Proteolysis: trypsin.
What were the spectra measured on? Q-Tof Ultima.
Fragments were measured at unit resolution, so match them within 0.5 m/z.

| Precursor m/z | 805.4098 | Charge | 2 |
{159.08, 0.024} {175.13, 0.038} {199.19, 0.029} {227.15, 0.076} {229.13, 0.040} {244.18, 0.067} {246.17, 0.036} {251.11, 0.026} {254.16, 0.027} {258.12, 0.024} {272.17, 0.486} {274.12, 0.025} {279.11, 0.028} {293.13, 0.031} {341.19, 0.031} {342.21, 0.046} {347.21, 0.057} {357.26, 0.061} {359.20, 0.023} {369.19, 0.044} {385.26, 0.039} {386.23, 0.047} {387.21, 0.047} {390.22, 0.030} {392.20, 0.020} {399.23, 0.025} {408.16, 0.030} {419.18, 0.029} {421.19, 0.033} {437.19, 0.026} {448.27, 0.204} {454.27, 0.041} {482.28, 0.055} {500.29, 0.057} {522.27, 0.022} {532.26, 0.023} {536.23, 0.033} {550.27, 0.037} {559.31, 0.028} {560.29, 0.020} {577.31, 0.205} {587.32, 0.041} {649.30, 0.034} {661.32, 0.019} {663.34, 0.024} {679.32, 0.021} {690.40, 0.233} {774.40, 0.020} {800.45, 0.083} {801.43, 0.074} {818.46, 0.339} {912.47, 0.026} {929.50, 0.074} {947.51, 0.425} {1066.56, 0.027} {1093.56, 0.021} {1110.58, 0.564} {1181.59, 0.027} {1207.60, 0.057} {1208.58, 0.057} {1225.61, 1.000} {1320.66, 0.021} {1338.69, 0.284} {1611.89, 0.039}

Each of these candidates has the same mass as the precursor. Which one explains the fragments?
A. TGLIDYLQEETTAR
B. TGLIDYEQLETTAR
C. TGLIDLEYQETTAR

It is B, TGLIDYEQLETTAR. Matched b and y ion counts: 14 for A, 16 for B and 12 for C.

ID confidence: 0.99
Peak identities: y1+ (175.13) | y2+ (246.17) | y3+ (347.21) | y4+ (448.27) | y5+ (577.31) | y6+ (690.40) | y7+ (818.46) | y8+ (947.51) | y9+ (1110.58) | y10+ (1225.61) | y11+ (1338.69) | b2+ (159.08) | b3+ (272.17) | b4+ (385.26) | b5+ (500.29) | b6+ (663.34) | y2-NH3+ (229.13) | y5-H2O+ (559.31) | y7-H2O+ (800.45) | y8-H2O+ (929.50) | y9-NH3+ (1093.56) | y10-H2O+ (1207.60) | y10-NH3+ (1208.58) | y11-H2O+ (1320.66) | b3-H2O+ (254.16) | b5-H2O+ (482.28) | b7-H2O+ (774.40) | a3+ (244.18) | a4+ (357.26)